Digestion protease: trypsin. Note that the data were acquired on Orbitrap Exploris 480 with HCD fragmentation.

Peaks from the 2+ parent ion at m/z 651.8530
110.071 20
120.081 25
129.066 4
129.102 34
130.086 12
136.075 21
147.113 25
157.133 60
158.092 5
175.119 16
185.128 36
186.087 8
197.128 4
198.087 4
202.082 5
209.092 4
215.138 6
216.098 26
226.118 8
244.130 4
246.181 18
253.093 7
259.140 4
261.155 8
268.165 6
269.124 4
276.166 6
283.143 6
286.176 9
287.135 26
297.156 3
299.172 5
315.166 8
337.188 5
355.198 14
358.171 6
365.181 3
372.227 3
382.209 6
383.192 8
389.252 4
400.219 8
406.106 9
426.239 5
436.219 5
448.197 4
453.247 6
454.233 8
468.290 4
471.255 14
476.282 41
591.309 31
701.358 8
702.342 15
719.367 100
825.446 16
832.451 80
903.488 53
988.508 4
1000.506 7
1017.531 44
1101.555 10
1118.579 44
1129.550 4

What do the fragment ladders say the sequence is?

For precursor m/z 651.8530 and charge 2+: neutral mass 1301.691 Da.

y fragments, read from the C-terminus, starting with one water and one proton (19.018):
y1 175.119: +156.101 = R
y2 276.166: +101.047 = T
y3 389.252: +113.086 = L/I
y4 476.282: +87.030 = S
y5 591.309: +115.027 = D
y6 719.367: +128.058 = Q
y7 832.451: +113.084 = L/I
y8 903.488: +71.037 = A
y9 1017.531: +114.043 = N
y10 1118.579: +101.048 = T
Whole peptide (MH+) minus the last y ion: 184.12 = tentatively A + L/I, order unknown

The b series goes from the N-terminus, and its starting value is a proton (1.007):
b2 185.128: +184.121 = tentatively A + L/I, order unknown
b3 286.176: +101.048 = T
b4 400.219: +114.043 = N
b5 471.255: +71.036 = A

Result: [184.121]TNALQDSLTR, incomplete where a mass is shown. L stands for leucine or isoleucine, which have the same mass.

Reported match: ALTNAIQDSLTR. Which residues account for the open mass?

Gap 184.121 -> AL (184.121)
The peptide's calculated mass is 1301.694 Da.

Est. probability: 0.99
Peak identities: y6 719.367, y7 832.451, a2 157.133, y8 903.488, y9 1017.531, y10 1118.579, y4 476.282, b2 185.128, y5 591.309, int(TNA) 287.135, int(TN) 216.098, y1 175.119, y6-17 702.342, b5 471.255, y10-17 1101.555, b3 286.176, int(NA) 186.087, b4 400.219, b5-17 454.233, b4-17 383.192, y6-18 701.358, y9-17 1000.506, y2 276.166, int(LT) 215.138, b5-18 453.247, b3-18 268.165, b4-18 382.209, y1-17 158.092, int(NAI) 299.172, int(TNA-18) 269.124, y2-17 259.140, y3 389.252, int(TN-18) 198.087, int(LT-18) 197.128, y3-17 372.227